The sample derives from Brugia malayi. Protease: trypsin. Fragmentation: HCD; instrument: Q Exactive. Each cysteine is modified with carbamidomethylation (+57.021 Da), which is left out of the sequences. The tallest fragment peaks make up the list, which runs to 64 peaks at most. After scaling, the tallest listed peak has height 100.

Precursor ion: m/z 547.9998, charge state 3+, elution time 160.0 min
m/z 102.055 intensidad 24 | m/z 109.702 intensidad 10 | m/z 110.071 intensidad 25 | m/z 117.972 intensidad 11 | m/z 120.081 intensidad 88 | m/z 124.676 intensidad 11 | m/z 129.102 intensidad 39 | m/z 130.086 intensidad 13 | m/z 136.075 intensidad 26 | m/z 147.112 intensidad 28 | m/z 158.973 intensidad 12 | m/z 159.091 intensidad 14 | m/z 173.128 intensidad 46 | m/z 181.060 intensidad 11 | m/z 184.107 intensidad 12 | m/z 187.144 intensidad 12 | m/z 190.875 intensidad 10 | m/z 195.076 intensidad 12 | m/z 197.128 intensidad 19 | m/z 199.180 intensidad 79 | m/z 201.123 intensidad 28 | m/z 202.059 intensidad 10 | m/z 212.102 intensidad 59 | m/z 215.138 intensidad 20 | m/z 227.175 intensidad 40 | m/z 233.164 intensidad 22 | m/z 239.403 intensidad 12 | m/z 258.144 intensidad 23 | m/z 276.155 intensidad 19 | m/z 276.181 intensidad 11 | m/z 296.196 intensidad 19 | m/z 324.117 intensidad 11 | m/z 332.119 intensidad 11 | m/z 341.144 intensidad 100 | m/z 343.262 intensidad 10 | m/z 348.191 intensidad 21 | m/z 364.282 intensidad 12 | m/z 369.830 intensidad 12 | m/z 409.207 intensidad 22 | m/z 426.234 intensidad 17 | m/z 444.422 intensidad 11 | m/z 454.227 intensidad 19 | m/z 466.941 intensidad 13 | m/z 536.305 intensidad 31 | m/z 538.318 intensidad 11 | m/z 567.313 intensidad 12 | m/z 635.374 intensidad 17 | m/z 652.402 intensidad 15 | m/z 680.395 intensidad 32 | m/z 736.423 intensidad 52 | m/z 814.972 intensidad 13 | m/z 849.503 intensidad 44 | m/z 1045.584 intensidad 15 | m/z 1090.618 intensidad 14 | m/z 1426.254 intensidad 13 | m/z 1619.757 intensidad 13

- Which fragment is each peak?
  y1	147.11
y2	276.16
y4	536.31
y5	635.37
y6	736.42
y7	849.50
b2	227.18
b6	680.40
y1-H2O	129.10
y1-NH3	130.09
y2-H2O	258.14
a2	199.18
a6	652.40
int(PNE)	341.14
int(TVF)	348.19
int(LPNE)	454.23
int(PNEIL)	567.31
imm E	102.06
imm F	120.08

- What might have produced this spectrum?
  LLLPNEILTVFIEK (very strong, 99%)